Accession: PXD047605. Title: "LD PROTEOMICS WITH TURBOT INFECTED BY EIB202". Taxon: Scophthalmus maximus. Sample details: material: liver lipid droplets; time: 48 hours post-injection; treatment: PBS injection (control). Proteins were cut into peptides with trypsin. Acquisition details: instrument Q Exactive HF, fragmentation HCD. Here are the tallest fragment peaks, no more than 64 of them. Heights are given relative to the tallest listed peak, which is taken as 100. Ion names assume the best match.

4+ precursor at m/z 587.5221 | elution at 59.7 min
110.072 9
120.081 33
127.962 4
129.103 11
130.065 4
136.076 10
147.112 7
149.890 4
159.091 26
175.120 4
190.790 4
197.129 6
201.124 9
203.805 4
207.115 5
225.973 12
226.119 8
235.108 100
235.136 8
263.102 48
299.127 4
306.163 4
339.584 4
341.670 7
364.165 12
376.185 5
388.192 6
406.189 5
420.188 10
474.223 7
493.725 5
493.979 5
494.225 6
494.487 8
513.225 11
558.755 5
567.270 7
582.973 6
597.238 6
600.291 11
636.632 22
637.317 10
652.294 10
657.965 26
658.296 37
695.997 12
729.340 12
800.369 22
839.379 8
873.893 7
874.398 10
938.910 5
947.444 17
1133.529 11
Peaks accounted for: 147.112 -> y1, 364.165 -> y3, 600.291 -> y5, 729.340 -> y6, 800.369 -> y7, 947.444 -> y8, 474.223 -> y8 2+, 1133.529 -> y9, 567.270 -> y9 2+, 873.893 -> y14 2+, 657.965 -> y16 3+, 493.725 -> y16 4+, 263.102 -> b2, 376.185 -> b3, 874.398 -> b14 2+, 129.103 -> y1-H2O, 558.755 -> y9-NH3 2+, 235.108 -> a2, 226.119 -> internal PQ, 110.072 -> immonium H, 120.081 -> immonium F, 159.091 -> immonium W, 493.979 -> y16 4+ M+1, 494.225 -> y16 4+ M+2, 658.296 -> y16 3+ M+1
Best match: DFLPQSHM[Oxidation]IEWFAEHVC[Carbamidomethyl]GK
ID confidence: 99%
Runners-up: n/a
Mods: oxidation on M8 and carbamidomethylation on C17
Formula: C106H151N27O30S2
Precursor mass error: +1.3 ppm
Intensity explained: 68%
Cleavages seen: 10 of 18
Neutral mass: 2346.059 Da
Order not shown by the fragments: D1-F2, P4-Q5, S6-E10, H15-V16, C17-G18